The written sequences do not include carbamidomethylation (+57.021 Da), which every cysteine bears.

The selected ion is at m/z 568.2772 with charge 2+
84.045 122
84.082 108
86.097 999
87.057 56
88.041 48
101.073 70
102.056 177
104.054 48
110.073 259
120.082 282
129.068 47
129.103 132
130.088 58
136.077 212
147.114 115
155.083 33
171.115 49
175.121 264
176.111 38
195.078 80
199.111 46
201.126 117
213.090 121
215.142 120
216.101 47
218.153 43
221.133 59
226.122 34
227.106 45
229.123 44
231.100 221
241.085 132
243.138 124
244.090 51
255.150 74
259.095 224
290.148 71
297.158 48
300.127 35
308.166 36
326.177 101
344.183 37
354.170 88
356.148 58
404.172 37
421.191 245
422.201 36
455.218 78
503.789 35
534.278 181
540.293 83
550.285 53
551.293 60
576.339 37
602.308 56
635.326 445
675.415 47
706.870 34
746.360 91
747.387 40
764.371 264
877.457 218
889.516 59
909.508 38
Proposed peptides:
  EELETIMDR: 99%
Modified residues: none
Mass error: +15.1 ppm
Share of listed intensity explained: 56%
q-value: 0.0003
Observed mass: 1134.540 Da
Order taken from the database: none
Peak labels: y1 (175.121), y2 (290.148), y3 (421.191), y4 (534.278), y5 (635.326), y6 (764.371), y7 (877.457), b2 (259.095), y6-H2O (746.360), b2-H2O (241.085), b3-H2O (354.170), a1 (102.056), a2 (231.100), a3 (344.183), int TI (215.142), int EL (243.138), immonium E-H2O (84.045), immonium L/I (86.097), immonium D (88.041), immonium M (104.054)

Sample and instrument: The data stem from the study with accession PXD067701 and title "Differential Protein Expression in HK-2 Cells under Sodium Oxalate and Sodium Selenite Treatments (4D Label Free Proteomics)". The sample originates from Homo sapiens. Sample conditions: strain: HK-2; material: cells. The protease used was trypsin. The mass spectrometer used was Q Exactive, with HCD as the fragmentation method.